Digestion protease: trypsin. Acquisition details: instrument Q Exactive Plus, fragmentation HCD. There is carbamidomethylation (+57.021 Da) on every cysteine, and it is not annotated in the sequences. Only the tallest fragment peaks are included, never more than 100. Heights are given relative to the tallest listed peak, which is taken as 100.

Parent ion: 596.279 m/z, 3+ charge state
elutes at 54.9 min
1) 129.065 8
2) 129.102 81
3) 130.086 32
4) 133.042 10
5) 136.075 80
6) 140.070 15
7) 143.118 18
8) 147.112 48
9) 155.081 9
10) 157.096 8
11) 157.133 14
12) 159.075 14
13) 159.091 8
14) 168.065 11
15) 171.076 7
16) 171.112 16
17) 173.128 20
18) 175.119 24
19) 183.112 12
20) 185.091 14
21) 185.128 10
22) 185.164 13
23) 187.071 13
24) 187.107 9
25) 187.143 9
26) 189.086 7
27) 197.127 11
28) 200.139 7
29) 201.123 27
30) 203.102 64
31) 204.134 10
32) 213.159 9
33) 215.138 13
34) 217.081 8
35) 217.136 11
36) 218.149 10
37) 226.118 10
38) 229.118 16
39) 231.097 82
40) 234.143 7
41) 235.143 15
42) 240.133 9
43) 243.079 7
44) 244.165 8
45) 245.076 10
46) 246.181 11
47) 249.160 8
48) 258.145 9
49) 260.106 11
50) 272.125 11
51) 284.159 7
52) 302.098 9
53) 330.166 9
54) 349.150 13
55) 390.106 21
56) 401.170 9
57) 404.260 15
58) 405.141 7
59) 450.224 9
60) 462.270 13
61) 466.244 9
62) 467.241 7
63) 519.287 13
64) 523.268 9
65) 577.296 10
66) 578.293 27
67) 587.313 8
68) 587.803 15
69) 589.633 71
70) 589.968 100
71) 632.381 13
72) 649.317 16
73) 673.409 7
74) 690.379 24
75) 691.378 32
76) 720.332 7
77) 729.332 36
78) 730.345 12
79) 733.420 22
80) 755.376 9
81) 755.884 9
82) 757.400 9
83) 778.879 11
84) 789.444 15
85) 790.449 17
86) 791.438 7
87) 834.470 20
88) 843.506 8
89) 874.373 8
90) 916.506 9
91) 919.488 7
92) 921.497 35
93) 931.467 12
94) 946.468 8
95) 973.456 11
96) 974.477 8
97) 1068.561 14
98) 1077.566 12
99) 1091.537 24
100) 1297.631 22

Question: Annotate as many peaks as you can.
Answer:
- b(2), 231.097
- y(1)-H2O, 129.102
- a(2), 203.102
- y(1), 147.112
- y(13)^2, 729.332
- y(8), 921.497
- y(1)-NH3, 130.086
- y(6), 733.420
- y(12), 1297.631
- internal CGGD, 390.106
- y(7), 834.470
- y(12)^2, 649.317
- y(3), 404.260
- y(9), 1068.561
- y(5), 632.381
- y(4), 519.287
- y(14)^2, 778.879
- Imm-C(cam), 133.042
- b(3), 330.166
- y(13)-H2O^2, 720.332

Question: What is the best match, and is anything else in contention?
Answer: TEVCGGDFSTTIDRTK (prob. 99%)